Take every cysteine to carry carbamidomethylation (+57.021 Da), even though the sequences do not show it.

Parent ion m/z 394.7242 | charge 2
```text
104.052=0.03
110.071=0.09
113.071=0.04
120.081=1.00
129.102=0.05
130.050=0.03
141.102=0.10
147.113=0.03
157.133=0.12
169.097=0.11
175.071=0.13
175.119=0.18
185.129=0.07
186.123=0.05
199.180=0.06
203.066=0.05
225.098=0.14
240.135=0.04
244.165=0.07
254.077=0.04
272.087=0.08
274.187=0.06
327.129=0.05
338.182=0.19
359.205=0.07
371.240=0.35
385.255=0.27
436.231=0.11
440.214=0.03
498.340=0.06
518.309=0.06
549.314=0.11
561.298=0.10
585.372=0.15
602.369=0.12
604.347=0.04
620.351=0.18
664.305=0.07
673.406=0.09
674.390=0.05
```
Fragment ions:
  120.081 imm F
  141.102 a2
  157.133 internal AI-CO
  169.097 b2
  175.119 y1
  185.129 internal AI
  240.135 b3
  359.205 y7++
  436.231 y4
  549.314 y5
  620.351 y6
Likeliest peptide: APAIGFGR - 99%
Modified residues: none
Elemental formula: C36H57N11O9
Monoisotopic mass: 787.4341 Da
Mass error: -0.3 ppm
Precursor neutral mass: 787.434 Da
Order not fixed by the main ion series: G5-G7
Likely also present: SHLPGGDFPVR (3+, m/z 394.54): b2 225.098, y2 274.187, b3 338.182, y3 371.240, y4 518.309, b7 664.305

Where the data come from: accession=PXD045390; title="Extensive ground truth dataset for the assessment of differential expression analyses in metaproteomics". Peptides were generated by digestion with trypsin. Instrument: Orbitrap Exploris 480 (fragmentation by HCD).